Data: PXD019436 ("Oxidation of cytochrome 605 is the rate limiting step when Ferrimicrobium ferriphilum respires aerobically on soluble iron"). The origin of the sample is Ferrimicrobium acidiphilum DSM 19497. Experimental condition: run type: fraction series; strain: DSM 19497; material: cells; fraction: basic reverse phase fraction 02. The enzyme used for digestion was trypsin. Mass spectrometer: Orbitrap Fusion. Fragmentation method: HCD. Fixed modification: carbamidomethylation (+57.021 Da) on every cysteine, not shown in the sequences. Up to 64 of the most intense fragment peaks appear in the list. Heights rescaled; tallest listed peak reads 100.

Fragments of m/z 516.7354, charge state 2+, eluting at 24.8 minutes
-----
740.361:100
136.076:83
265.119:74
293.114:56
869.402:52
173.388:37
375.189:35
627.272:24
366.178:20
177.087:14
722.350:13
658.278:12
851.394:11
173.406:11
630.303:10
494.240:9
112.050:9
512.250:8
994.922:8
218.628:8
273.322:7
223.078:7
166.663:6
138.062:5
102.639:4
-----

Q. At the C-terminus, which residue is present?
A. A, alanine.

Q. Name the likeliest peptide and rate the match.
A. YEIDHPTSA
Assignment confidence: firm

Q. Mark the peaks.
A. immonium Y = 136.076 | y2 = 177.087 | a2 = 265.119 | b2 = 293.114 | internal IDH = 366.178 | y4 = 375.189 | y5-H2O = 494.240 | y5 = 512.250 | y6 = 627.272 | b5 = 658.278 | y7-H2O = 722.350 | y7 = 740.361 | y8-H2O = 851.394 | y8 = 869.402

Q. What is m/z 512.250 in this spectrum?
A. m/z 512.250 = y5; the last 5 residues (HPTSA), charge 1+.

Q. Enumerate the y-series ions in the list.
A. y2, y4, y5, y6, y7 and y8.